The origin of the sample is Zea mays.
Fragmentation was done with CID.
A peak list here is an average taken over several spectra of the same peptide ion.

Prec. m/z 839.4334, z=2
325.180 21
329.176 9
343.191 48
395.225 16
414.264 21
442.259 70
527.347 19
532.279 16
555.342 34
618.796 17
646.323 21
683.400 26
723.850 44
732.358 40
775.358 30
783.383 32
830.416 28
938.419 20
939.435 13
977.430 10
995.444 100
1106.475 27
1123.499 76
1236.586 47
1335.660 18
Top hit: ITQVIQGYENHTFK [0.99]
Chemical formula: C76H116N20O23; Calculated mass: 1676.8522 Da; Share of listed intensity explained: 96%; Cleavages seen: 10 of 13
Peaks accounted for:
325.180: b3-H2O
329.176: internal-TQV
343.191: b3
395.225: y3
414.264: a4
442.259: b4
527.347: a5
532.279: y4
555.342: b5
618.796: y10++
646.323: y5
683.400: b6
723.850: y12-NH3++
732.358: y12++
775.358: y6
830.416: prec-H2O++
938.419: y7
939.435: y7 13C
977.430: y8-H2O
995.444: y8
1106.475: y9-NH3
1123.499: y9
1236.586: y10
1335.660: y11